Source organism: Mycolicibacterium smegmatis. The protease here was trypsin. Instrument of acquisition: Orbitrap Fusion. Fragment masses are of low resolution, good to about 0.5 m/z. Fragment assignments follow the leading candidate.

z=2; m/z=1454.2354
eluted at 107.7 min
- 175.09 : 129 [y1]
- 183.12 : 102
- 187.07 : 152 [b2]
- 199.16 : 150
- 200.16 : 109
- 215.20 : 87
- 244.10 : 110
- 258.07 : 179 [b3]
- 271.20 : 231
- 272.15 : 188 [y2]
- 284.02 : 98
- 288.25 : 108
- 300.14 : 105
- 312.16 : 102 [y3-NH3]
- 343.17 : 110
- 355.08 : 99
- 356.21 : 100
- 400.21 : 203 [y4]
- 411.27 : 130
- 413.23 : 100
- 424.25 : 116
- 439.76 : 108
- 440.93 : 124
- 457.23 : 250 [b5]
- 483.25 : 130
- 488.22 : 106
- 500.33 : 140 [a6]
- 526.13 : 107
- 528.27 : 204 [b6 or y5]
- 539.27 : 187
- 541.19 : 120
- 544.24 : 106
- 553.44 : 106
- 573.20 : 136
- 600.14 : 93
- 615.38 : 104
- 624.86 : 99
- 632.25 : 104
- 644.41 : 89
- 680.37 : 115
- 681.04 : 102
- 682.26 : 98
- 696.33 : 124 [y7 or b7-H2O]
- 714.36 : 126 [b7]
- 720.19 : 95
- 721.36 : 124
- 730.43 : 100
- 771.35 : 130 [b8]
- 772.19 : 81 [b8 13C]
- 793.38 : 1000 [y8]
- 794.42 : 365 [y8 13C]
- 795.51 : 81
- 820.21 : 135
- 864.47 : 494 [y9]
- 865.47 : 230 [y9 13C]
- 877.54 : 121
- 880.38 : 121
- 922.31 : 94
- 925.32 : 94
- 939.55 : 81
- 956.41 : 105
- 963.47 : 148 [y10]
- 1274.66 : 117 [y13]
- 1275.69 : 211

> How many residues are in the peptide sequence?
Residue count: 29.

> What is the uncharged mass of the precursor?
Applying (m/z − 1.00728) × 2 yields 2906.456 Da.

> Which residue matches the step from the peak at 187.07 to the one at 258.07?
Delta = 71.00; match: alanine (A) (residue mass 71.04).

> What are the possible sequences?
DAAQAAWGSVLEGFETPTLVAPPAQAGPR [secure, 99%]